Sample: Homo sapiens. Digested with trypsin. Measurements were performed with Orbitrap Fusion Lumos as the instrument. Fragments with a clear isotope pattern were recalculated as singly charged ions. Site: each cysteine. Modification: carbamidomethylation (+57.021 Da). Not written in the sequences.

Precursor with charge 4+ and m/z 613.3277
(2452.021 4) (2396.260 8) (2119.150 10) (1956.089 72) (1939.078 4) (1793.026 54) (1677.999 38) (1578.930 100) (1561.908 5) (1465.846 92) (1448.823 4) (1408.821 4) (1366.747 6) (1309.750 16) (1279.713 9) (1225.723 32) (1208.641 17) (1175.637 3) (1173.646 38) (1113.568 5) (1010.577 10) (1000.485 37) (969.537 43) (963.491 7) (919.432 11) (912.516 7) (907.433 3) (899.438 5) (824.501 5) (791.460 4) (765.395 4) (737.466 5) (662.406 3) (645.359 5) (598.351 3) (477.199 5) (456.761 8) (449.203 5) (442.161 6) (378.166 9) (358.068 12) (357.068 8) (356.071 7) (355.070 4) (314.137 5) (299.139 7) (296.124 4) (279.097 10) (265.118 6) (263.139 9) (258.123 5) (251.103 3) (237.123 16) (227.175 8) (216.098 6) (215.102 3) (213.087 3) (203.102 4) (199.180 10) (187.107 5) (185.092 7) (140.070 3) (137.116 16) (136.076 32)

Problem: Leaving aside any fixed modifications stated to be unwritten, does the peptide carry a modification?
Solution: Yes. What should be reported: a heavy SILAC label on K11, a heavy SILAC label on K20 and a heavy SILAC label on K21.

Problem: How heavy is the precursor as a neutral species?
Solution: Neutral mass: 2449.282 Da; formula: (m/z − 1.00728) × 4.

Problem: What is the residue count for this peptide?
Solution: The peptide has 21 residues.

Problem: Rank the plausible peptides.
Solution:
1. ETTYYDVLGVK(+8.01)PNATQEELK(+8.01)K(+8.01) | 0.99

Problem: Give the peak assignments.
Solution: 662.406: y5, 1173.646: y10, 1309.750: y11 +K(+8.01), 1408.821: y12 +V, 1465.846: y13 +G, 1578.930: y14 +L, 1677.999: y15 +V, 1793.026: y16 +D, 598.351: y16 3+, 1956.089: y17 +Y, 2119.150: y18 +Y, 137.116: y1-H2O, 1448.823: y13-NH3, 1561.908: y14-NH3, 1939.078: y17-NH3, 969.537: y17-H2O 2+, 213.087: b2-H2O, 314.137: b3-H2O, 477.199: b4-H2O, 203.102: a2, 187.107: internal DV-CO, 215.102: internal DV, 237.123: internal TY-CO, 251.103: internal YD-CO, 265.118: internal TY, 279.097: internal YD, 378.166: internal YDV, 442.161: internal YYD, 136.076: Imm-Y

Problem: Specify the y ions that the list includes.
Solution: y5, y10, y11, y12, y13, y14, y15, y16, y17 and y18.